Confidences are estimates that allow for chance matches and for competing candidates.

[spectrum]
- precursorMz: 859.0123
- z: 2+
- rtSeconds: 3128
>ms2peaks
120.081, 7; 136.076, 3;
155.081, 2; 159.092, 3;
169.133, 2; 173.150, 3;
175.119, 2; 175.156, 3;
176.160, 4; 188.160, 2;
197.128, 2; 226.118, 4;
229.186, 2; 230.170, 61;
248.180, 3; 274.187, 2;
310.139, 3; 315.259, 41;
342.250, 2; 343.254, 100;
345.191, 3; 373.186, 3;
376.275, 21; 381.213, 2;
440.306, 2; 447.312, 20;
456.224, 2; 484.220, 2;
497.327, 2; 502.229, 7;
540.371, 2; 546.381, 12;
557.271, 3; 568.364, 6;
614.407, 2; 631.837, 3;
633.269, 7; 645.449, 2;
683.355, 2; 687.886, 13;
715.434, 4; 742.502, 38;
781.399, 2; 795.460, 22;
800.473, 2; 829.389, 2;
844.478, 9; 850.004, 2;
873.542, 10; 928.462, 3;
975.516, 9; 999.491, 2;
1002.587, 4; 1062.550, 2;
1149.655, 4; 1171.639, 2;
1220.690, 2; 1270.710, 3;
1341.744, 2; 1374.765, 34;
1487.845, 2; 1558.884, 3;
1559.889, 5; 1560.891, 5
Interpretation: [TMT6plex]-LPGAFEMPVVAK[TMT6plex] (confidence 99%)
Modified residues: a TMT 6/10/11-plex tag on the N-terminus and a TMT 6/10/11-plex tag on K12; Mass error: +2.9 ppm; Matched intensity: 82%; Bonds covered: 11 of 11; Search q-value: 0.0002; Protein's organism: Oceanidesulfovibrio marinus; Measured neutral mass: 1716.010 Da; Residues whose order the peaks leave open: none
Fragment assignments: 120.081 (imm(F)); 155.081 (internal PG); 169.133 (internal PV-CO); 197.128 (internal PV); 226.118 (internal PGA); 230.170 (tag ion); 315.259 (a1); 343.254 (b1); 373.186 (internal PGAF); 376.275 (y1); 440.306 (b2); 447.312 (y2); 497.327 (b3); 502.229 (internal PGAFE); 540.371 (a4); 546.381 (y3); 568.364 (b4); 633.269 (internal PGAFEM); 645.449 (y4); 687.886 (y11++); 715.434 (b5); 742.502 (y5); 844.478 (b6); 850.004 (precursor-H2O++); 873.542 (y6); 975.516 (b7); 1002.587 (y7); 1149.655 (y8); 1171.639 (b9); 1220.690 (y9); 1270.710 (b10); 1341.744 (b11); 1374.765 (y11)

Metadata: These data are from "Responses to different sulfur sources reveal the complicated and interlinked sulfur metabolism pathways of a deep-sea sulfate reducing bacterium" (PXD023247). The biological material was derived from Oceanidesulfovibrio marinus. Sample details: run type: fraction series; strain: CS1; material: cells. The protease here was trypsin. These are HCD spectra acquired on Q Exactive Plus.